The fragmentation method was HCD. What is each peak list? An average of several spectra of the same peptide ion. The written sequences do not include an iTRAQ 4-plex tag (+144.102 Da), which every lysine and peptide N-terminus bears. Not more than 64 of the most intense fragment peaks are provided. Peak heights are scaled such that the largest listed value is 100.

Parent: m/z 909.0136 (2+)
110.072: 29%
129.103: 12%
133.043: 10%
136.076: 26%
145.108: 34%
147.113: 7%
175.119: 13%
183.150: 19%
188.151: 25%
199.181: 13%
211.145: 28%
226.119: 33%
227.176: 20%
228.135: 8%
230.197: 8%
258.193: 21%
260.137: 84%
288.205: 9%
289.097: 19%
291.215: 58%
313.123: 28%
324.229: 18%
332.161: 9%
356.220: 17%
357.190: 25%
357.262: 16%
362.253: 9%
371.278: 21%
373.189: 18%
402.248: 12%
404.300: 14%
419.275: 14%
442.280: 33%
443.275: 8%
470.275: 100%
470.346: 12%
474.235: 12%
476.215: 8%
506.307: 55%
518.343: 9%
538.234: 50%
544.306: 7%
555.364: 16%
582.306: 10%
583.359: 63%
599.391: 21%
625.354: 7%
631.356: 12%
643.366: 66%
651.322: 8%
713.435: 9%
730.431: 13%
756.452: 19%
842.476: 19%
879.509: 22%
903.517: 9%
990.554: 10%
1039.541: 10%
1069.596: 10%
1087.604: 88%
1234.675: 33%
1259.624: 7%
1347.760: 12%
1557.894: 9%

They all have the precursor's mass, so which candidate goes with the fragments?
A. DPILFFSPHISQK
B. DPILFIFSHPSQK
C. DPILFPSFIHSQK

Answer: C

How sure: 99%
Peak assignments: 110.072 -> H immonium; 145.108 -> intact tag; 183.150 -> internal-PI-28; 199.181 -> internal-IL-28; 211.145 -> internal-PI; 227.176 -> internal-IL; 260.137 -> b1; 291.215 -> y1; 324.229 -> internal-PIL; 332.161 -> internal-FPS; 357.190 -> b2; 402.248 -> y2-17; 419.275 -> y2; 442.280 -> a3; 443.275 -> a3 iso1; 470.275 -> b3; 506.307 -> y3; 544.306 -> y8(2+); 555.364 -> a4; 582.306 -> internal-PSFIH; 583.359 -> b4; 625.354 -> y4-18; 643.366 -> y4; 730.431 -> b5; 756.452 -> y5; 903.517 -> y6; 990.554 -> y7; 1069.596 -> y8-18; 1087.604 -> y8; 1234.675 -> y9; 1347.760 -> y10; 1557.894 -> y12